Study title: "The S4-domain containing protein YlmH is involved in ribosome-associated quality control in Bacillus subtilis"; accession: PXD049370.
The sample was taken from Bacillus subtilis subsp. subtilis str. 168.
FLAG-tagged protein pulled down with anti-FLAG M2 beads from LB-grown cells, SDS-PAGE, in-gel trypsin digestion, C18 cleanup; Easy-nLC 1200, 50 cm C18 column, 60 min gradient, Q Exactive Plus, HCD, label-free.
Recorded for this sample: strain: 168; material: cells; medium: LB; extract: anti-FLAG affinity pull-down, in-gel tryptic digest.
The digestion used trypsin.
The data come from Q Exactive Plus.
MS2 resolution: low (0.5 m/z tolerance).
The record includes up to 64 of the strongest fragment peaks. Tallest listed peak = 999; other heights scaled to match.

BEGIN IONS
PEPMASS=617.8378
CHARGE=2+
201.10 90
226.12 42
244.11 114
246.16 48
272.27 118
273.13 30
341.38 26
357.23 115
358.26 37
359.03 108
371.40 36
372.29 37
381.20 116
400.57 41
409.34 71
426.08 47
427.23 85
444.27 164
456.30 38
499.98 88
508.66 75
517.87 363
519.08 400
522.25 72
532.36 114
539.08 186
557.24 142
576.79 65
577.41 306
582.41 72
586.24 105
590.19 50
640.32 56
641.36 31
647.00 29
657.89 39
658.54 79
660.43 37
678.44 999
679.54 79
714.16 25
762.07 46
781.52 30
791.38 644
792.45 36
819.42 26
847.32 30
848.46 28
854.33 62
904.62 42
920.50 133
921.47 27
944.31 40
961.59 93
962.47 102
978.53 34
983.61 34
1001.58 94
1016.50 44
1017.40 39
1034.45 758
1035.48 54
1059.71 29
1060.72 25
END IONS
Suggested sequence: TVNEITPVFSK
Probability correct: 99%
Modified residues: none | Calculated mass: 1233.6605 Da | Precursor error: +0.4 ppm | Intensity explained: 63% | Backbone bonds with an ion: 7 of 10 | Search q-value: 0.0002 | Protein match: Type II restriction enzyme BsuMI component YdjA (ydjA, O34303) | Protein positions: 149-159 | Protein's organism: Bacillus subtilis | Neutral mass: 1233.661 Da | Order not shown by the fragments: T1-V2, P7-V8, S10-K11
Annotation:
201.10 b2
381.20 y3
426.08 b4-H2O
427.23 b4-NH3
444.27 b4
517.87 y9^2
539.08 b5-H2O
557.24 b5
577.41 y5
640.32 b6-H2O
660.43 y6-H2O
678.44 y6
679.54 y6 M+1
791.38 y7
792.45 y7 M+1
854.33 b8
920.50 y8
921.47 y8 M+1
983.61 b9-H2O
1001.58 b9
1016.50 y9-H2O
1034.45 y9
1035.48 y9 M+1